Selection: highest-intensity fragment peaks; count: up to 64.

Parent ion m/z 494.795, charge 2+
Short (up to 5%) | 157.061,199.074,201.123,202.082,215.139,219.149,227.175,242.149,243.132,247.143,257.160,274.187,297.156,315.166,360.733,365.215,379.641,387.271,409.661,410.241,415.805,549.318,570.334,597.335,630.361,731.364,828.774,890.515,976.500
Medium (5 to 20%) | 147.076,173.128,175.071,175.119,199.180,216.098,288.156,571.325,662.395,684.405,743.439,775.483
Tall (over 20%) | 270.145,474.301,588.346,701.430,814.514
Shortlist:
  SSLLNSLVR (confidence 99%)
Chemical formula: C42H77N13O14
Theoretical neutral mass: 987.5713 Da
Intensity explained: 85%
Backbone bonds with an ion: 7 of 8
Matched peaks:
* 147.076 = a2
* 157.061 = b2-H2O
* 173.128 = internal-SL-CO
* 175.071 = b2
* 175.119 = y1
* 199.180 = internal-LL-CO
* 201.123 = internal-SL
* 202.082 = internal-NS
* 227.175 = internal-LL
* 257.160 = y2-NH3
* 270.145 = b3-H2O
* 274.187 = y2
* 288.156 = b3
* 297.156 = internal-LNS-H2O
* 315.166 = internal-LNS
* 387.271 = y3
* 474.301 = y4
* 570.334 = y5-H2O
* 571.325 = y5-NH3
* 588.346 = y5
* 684.405 = y6-NH3
* 701.430 = y6
* 814.514 = y7

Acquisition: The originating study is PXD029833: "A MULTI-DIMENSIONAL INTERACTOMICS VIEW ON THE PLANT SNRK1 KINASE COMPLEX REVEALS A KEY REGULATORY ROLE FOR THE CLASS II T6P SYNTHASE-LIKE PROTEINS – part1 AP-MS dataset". The sample comes from Arabidopsis thaliana. Digestion was done with trypsin.